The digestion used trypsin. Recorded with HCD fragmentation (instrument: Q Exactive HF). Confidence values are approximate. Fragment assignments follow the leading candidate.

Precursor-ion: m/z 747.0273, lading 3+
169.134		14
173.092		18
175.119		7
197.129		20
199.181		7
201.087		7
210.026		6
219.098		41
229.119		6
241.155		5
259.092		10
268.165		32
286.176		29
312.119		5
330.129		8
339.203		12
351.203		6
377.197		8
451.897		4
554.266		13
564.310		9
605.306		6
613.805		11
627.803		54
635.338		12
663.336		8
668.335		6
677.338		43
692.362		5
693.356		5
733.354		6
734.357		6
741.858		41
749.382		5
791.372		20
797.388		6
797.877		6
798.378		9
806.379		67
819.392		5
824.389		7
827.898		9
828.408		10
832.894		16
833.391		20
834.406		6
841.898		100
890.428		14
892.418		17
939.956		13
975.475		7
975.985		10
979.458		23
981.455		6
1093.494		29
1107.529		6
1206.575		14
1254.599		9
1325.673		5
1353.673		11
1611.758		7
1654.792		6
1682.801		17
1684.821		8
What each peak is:
219.098,y2
564.310,b5
635.338,b6
692.362,b7
749.382,b8
979.458,b10
1107.529,b11
554.266,b11++
1254.599,b12
627.803,b12++
1353.673,b13
677.338,b13++
741.858,b14++
1611.758,b15
806.379,b15++
1682.801,b16
841.898,b16++
890.428,b17++
939.956,b18++
975.475,b19++
201.087,y2-H2O
833.391,b9-NH3
668.335,b13-H2O++
733.354,b14-NH3++
797.877,b15-NH3++
832.894,b16-H2O++
1325.673,a13
1654.792,a16
169.134,int(PV-CO)
197.129,int(PV)
229.119,int(VE)
259.092,int(EE)
268.165,int(APV)
312.119,int(EEA-H2O)
330.129,int(EEA)
339.203,int(APVA)
798.378,b15-NH3++ isotope
975.985,b19++ isotope
Candidate: GRNHVAGGTEQFVEEAPVAAAE [0.99]
Modifications: none; Elemental formula: C95H147N29O34; Matched intensity: 73%; Bond coverage: 15 of 21; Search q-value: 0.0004; Precursor neutral mass: 2238.060 Da